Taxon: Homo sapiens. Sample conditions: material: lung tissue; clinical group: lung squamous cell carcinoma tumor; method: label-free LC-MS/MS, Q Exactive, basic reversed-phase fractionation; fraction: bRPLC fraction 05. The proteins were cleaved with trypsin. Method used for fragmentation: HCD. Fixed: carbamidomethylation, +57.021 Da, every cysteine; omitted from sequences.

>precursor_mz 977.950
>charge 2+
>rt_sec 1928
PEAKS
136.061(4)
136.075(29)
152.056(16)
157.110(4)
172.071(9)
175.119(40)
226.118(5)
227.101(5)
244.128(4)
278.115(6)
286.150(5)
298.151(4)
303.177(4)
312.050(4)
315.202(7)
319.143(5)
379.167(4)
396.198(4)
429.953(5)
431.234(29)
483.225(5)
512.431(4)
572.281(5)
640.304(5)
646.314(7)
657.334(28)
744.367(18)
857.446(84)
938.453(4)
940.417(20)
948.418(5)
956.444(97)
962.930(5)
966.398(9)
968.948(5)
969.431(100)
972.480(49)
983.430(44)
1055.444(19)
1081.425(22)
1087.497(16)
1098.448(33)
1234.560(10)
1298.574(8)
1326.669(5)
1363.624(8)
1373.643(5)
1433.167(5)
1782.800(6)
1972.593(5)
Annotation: y1 at 175.119 | y2 at 303.177 | y3 at 431.234 | y5 at 657.334 | y6 at 744.367 | y7 at 857.446 | y8 at 972.480 | y9 at 1087.497 | y10 at 1234.560 | y11 at 1363.624 | b2 at 278.115 | b3 at 379.167 | b8 at 983.430 | b9 at 1098.448 | b11 at 1298.574 | y1-H2O at 157.110 | y2-NH3 at 286.150 | y5-NH3 at 640.304 | b8-NH3 at 966.398 | b9-NH3 at 1081.425 | precursor-H2O²⁺ at 968.948 | precursor-NH3²⁺ at 969.431 | int. PEQQ at 483.225 | Imm-Y at 136.075
ID: (+43.01)-AYTGREFDDLSPEQQR
Posterior probability: 0.99
Share of listed intensity explained: 68%
Protein: Sarcoplasmic/endoplasmic reticulum calcium ATPase 3 (ATP2A3, Q93084)
Position in protein: 652-667
Order taken from the database: A1-Y2, G4-R5, P12-E13